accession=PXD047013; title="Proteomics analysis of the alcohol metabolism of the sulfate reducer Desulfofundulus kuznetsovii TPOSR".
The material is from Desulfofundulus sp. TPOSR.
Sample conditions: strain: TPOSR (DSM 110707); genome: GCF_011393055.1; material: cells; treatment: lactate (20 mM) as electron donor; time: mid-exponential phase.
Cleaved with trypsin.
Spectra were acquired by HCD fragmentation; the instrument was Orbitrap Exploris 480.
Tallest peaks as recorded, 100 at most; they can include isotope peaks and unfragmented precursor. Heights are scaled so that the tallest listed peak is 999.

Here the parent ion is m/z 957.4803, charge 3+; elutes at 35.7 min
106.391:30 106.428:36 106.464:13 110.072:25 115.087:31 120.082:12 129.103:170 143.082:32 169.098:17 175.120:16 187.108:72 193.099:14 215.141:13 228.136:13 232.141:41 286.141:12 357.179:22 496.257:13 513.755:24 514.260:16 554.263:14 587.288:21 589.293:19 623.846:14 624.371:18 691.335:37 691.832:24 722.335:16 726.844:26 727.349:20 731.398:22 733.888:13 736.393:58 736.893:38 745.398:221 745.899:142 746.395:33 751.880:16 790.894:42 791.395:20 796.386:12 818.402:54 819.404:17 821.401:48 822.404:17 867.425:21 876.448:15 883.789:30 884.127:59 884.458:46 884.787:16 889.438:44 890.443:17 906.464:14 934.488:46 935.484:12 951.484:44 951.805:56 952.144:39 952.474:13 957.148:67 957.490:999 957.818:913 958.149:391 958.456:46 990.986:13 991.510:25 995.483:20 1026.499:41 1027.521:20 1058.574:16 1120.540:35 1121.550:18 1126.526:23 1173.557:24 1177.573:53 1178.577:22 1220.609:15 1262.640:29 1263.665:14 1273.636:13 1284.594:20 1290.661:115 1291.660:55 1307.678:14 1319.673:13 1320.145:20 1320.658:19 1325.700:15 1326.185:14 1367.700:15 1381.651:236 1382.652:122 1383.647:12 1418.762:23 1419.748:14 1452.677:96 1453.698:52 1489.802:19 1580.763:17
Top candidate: RAYEAMVLGEGLKAPSAM[+15.9949]QALEEAYR
How sure: near certain
Modifications: oxidation on M18
Molecular formula: C124H200N34O40S2
Calculated monoisotopic mass: 2869.4102 Da
Share of listed intensity explained: 34%
Backbone bonds with an ion: 12 of 25
Annotated peaks: internal AP = 169.10, y1 = 175.12, internal LGEG = 357.18, b9^2 = 496.26, b11^2 = 589.29, y12^2 = 691.34, y12^2 M+1 = 691.83, b6 = 722.34, y13^2 = 726.84, y13^2 M+1 = 727.35, b14-H2O^2 = 736.39, b14-H2O^2 M+1 = 736.89, b14^2 = 745.40, b14^2 M+1 = 745.90, b14^2 M+2 = 746.40, y14^2 = 790.89, y14^2 M+1 = 791.40, b7 = 821.40, b7 M+1 = 822.40, y16-NH3^2 = 867.43, b8 = 934.49, b8 M+1 = 935.48, p-H2O^3 = 951.48, p-NH3^3 = 951.81, p-NH3^3 M+1 = 952.14, p-NH3^3 M+2 = 952.47, b9 = 991.51, b10 = 1120.54, b10 M+1 = 1121.55, y9 = 1126.53, b11 = 1177.57, b11 M+1 = 1178.58, b12-NH3 = 1273.64, y11 = 1284.59, b12 = 1290.66, b12 M+1 = 1291.66, y12 = 1381.65, y12 M+1 = 1382.65, y12 M+2 = 1383.65, b13 = 1418.76, y13 = 1452.68, b14 = 1489.80, y14 = 1580.76